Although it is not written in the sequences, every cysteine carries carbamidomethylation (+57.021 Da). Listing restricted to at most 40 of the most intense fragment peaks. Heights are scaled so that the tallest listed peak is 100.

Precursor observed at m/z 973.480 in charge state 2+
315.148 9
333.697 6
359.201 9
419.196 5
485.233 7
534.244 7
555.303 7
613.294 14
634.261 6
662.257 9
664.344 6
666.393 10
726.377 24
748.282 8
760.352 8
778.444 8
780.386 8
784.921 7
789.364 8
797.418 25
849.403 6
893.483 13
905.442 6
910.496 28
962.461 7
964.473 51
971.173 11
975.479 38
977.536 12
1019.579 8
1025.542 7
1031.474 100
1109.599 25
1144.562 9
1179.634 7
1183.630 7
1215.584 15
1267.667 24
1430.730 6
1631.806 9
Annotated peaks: 778.444 is y6; 1109.599 is y9 +PYA; 555.303 is y9++; 1267.667 is y11 +SA; 1430.730 is y12 +Y; 1631.806 is y15 +GSG; 315.148 is b2 +QW; 662.257 is b6-NH3; 964.473 is prec-H2O++; 419.196 is internal-YSAP
Match: QWGSGYSAPYAFIETLR
How sure: fairly confident
Not ruled out: n/a
Modified residues: none
Share of listed intensity explained: 26%
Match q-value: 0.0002
Precursor neutral mass: 1944.945 Da

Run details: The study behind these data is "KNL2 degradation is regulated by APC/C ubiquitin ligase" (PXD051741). The sample originates from Arabidopsis thaliana. Conditions of this sample: extract: IgG bead affinity purification, in-gel tryptic digest. Enzyme: trypsin. The instrument was maXis.